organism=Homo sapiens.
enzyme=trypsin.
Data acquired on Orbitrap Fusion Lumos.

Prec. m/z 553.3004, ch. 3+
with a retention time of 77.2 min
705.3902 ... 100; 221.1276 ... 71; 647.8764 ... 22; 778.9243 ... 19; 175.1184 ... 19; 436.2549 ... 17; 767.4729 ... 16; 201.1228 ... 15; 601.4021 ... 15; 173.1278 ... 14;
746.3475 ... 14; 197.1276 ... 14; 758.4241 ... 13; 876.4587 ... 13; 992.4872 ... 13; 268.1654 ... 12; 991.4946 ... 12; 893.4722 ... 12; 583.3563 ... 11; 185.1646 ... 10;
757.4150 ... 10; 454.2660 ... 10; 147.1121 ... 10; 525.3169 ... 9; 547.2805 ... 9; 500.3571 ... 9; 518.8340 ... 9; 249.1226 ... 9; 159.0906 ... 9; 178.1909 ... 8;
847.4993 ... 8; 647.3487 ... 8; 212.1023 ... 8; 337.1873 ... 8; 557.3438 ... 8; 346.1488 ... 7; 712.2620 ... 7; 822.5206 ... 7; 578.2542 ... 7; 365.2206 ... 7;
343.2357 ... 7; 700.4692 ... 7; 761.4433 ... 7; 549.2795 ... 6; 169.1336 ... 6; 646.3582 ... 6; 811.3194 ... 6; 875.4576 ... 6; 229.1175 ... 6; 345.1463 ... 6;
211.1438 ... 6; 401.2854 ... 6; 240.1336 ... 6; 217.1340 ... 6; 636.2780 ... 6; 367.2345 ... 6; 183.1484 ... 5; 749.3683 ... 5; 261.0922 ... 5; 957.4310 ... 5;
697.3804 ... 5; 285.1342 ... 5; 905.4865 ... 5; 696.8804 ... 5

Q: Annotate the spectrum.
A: 175.1184 [y(1)], 557.3438 [y(5)], 767.4729 [y(7)], 518.8340 [y(9)^2], 583.3563 [y(10)^2], 647.8764 [y(11)^2], 705.3902 [y(12)^2], 778.9243 [y(13)^2], 249.1226 [b(2)], 696.8804 [y(12)-NH3^2], 221.1276 [a(2)], 697.3804 [y(12)-NH3^2 M+1]

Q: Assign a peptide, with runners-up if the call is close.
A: TFDEELRPLPVSVR - 0.99